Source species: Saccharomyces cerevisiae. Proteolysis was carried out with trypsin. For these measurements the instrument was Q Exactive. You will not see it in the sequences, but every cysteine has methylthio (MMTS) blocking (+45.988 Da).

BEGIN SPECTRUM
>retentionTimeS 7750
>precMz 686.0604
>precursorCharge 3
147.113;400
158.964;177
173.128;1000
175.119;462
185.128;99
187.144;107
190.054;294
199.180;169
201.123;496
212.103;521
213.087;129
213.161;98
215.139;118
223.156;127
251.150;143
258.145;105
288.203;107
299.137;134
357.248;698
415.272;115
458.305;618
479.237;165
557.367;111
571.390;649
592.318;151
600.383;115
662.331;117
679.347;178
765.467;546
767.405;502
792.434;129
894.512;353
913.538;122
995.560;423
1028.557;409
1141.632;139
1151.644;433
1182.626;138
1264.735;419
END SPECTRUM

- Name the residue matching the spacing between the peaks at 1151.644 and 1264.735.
  A residue mass of 113.084, that of leucine or isoleucine (L/I), matches the observed gap of 113.091.

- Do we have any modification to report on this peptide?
  No reportable modification.

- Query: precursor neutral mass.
  First m/z − 1.00728, then × 3: 2055.159 Da.

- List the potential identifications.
  1. SLINNHIIGVTEGHLAVLR (near certain)

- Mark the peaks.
  173.128 is a2 | 175.119 is y1 | 185.128 is int. LA | 201.123 is b2 | 223.156 is int. HI-CO | 251.150 is int. HI | 258.145 is int. GVT | 288.203 is y2 | 458.305 is y4 | 479.237 is int. INNH | 571.390 is y5 | 662.331 is b6-NH3 | 679.347 is b6 | 765.467 is y7 | 792.434 is b7 | 894.512 is y8 | 995.560 is y9 | 1151.644 is y11 | 1264.735 is y12

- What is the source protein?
  Large ribosomal subunit protein uL6m (MRPL6, P32904), residues 105 to 123.

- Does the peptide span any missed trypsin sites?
  Count: 0.

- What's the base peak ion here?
  Ion a2 is the peak at m/z 173.128: the first 2 residues (SL), charge 1+, minus CO.